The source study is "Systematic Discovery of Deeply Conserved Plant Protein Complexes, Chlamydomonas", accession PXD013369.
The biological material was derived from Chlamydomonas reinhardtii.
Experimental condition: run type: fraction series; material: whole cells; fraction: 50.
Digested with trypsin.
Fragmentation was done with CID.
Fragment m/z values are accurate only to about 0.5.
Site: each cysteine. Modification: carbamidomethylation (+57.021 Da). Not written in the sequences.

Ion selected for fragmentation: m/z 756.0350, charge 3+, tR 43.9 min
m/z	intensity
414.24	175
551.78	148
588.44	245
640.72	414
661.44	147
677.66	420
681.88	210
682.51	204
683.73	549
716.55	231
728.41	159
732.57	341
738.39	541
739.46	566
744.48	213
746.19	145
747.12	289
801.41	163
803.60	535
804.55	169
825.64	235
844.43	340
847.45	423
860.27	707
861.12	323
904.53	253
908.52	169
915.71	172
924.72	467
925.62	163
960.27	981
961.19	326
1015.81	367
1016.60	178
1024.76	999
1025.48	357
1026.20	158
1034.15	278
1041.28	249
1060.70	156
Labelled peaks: 588.44: y6, 716.55: y7 +K, 844.43: y8 +Q, 551.78: y10++ +EE, 681.88: y12++ +ME, 739.46: y13++ +D, 803.60: y14++ +K, 860.27: y15++ +L, 924.72: y16++ +E, 960.27: y17++ +A, 640.72: y17+++, 1024.76: y18++ +E, 732.57: y19+++ +F, 661.44: b6, 1060.70: b19++, 915.71: y16-H2O++, 683.73: y18+++ or b18+++, 904.53: b8 or b15++
Putative IDs:
#1 AFEAELKDMEEEQKEAVAAK - very high, 99%
PTMs: none
Error: -0.1 ppm
Cleavages seen: 13 of 19
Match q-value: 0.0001
Taxon: Chlamydomonas reinhardtii
Precursor neutral mass: 2265.083 Da
Residues the ladder does not order: M9-E10, E15-A19